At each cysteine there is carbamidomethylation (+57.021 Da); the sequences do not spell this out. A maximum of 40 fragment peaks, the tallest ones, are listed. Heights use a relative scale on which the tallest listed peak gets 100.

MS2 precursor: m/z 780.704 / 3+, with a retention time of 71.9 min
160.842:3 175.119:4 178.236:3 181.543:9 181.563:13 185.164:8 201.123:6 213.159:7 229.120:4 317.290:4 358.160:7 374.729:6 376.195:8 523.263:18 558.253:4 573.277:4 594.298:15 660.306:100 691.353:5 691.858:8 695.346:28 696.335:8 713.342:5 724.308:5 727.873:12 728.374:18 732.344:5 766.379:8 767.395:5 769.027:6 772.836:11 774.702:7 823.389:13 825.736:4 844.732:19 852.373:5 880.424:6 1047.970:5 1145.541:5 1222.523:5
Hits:
#1 LDELQDKSESLSDNATAFSNR | 99%
Calculated monoisotopic mass: 2339.0877 Da
Intensity explained: 33%
Matched peaks:
* 175.119 = y1
* 376.195 = y3
* 523.263 = y4
* 594.298 = y5
* 695.346 = y6
* 766.379 = y7
* 880.424 = y8
* 229.120 = b2
* 358.160 = b3
* 1145.541 = b10
* 573.277 = b10^2+
* 823.389 = b15^2+
* 1047.970 = y19-NH3^2+
* 201.123 = a2
* 774.702 = precursor-H2O^3+

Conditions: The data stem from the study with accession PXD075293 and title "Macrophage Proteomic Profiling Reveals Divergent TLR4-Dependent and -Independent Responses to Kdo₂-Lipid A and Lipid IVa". Organism(s): Mus musculus. Conditions of this sample: strain: immortalized bone-marrow-derived macrophages (iBMDM); material: cells; genotype: wild type; treatment: Pam3CSK4 priming then transfected Kdo2-lipid A (double stimulation); time: 6 h priming then 24 h transfection. Digestion protease: trypsin. Instrument: LTQ Orbitrap Elite (fragmentation by HCD).